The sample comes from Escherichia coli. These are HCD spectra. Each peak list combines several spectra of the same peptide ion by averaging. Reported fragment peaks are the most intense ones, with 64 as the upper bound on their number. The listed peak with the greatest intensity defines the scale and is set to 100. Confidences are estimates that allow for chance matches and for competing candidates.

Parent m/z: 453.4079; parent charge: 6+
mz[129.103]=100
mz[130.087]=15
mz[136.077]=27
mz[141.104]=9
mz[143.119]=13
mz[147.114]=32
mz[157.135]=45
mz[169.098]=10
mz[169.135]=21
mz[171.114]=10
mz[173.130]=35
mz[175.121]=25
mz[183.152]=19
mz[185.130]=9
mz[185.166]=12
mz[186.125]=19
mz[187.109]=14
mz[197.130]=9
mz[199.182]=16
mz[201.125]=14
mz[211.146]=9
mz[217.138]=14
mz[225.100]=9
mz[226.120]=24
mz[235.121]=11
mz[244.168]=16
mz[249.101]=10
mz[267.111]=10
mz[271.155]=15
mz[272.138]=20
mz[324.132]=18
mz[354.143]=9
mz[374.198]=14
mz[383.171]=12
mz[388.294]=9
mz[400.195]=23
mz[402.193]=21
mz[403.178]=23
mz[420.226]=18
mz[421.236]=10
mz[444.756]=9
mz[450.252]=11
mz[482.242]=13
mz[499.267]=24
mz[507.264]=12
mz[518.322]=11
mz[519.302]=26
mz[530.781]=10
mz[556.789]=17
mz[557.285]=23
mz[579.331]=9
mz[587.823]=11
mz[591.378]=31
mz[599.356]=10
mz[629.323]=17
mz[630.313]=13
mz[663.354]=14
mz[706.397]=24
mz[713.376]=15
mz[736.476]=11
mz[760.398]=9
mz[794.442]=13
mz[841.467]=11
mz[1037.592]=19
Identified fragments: 175.121: y1, 420.226: y4, 557.285: y5, 713.376: y7, 841.467: y8, 421.236: y8^2, 1037.592: y10, 519.302: y10^2, 587.823: y11^2, 663.354: y19^3, 271.155: b2, 136.077: b2^2, 402.193: b3, 629.323: b5, 579.331: y11-NH3^2, 374.198: a3, 383.171: int. HTGS
Peptide call: RNMINVALN(deam)N(deam)GTLQHPVKGVHTGSR 35%; else RN(deam)MINVALNN(deam)GTLQHPVKGVHTGSR 20%; else RNMIN(deam)VALNN(deam)GTLQHPVKGVHTGSR 20%; else RN(deam)MINVALN(deam)NGTLQHPVKGVHTGSR 5%
The fragments leave the site open.